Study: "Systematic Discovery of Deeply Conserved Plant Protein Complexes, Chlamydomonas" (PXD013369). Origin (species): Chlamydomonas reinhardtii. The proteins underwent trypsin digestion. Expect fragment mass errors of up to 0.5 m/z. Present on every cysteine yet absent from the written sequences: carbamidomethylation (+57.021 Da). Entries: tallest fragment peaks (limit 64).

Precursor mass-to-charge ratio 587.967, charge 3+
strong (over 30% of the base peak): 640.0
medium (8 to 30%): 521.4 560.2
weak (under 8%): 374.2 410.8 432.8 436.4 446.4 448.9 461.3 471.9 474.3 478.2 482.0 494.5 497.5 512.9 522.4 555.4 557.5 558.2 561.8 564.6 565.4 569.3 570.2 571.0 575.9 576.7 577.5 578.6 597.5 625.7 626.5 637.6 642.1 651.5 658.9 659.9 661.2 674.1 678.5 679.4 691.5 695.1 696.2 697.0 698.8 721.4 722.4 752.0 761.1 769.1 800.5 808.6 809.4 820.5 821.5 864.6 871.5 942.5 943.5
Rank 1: LQLQMDAAAVEMSNLK
Confidence in the match: 99%
Other possibilities: -
Intensity explained: 55%
Bonds covered: 7 of 15
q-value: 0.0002
Protein: Glutamyl-tRNA reductase binding protein (GluTRBP, E9N731)
Position in protein: 102-117
Protein's organism: Chlamydomonas reinhardtii
Observed mass: 1760.879 Da
Fragment assignments: y3 374.2 | b8^2 436.4 | y4 461.3 | b9^2 471.9 | b10^2 521.4 | y12^2 640.0 | b12^2 651.5 | y6 721.4 | y6+i 722.4 | b15^2 808.6 | y7 820.5 | y7+i 821.5 | b8 871.5 | b9 942.5 | b9+i 943.5